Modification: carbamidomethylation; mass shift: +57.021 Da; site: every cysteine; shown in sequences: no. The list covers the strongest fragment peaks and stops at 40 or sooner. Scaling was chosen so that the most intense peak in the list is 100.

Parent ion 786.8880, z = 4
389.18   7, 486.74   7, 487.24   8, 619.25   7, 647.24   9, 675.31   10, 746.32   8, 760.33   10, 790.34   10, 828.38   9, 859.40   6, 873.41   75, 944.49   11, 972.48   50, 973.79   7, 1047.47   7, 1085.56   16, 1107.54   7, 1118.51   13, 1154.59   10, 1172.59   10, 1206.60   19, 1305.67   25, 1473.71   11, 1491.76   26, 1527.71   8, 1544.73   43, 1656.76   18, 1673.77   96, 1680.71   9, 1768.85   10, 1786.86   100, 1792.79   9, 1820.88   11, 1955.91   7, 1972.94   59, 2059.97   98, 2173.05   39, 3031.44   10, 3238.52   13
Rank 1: ILDKCNEVLSWLEANQLAEKDEFDHK
Confidence in the match: 0.99
Modifications: only the fixed ones | Share of listed intensity explained: 81% | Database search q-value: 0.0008 | Observed mass: 3143.523 Da
Assigned peaks:
- b8++, 486.74
- b8++ iso1, 487.24
- y5, 675.31
- y6, 790.34
- y14-H2O++, 828.38
- b7, 873.41
- a8, 944.49
- b8, 972.48
- y8, 1047.47
- b9, 1085.56
- y9, 1118.51
- b10-H2O, 1154.59
- b10, 1172.59
- y12, 1473.71
- y13-NH3, 1527.71
- y13, 1544.73
- y14-NH3, 1656.76
- y14, 1673.77
- b15-NH3, 1768.85
- y15, 1786.86
- y16-NH3, 1955.91
- y16, 1972.94
- y17, 2059.97
- y18, 2173.05
- y25, 3031.44

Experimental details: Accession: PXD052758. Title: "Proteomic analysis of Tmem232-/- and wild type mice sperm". The sample was obtained from Mus musculus. The sample: material: sperm from caudal epididymis; time: 8 weeks old; multiplexed genotypes: Tmem232 knockout and wild type. Enzyme used for proteolysis: trypsin. Spectra were acquired on timsTOF Pro. Note that fragments of known charge are reported as if singly charged.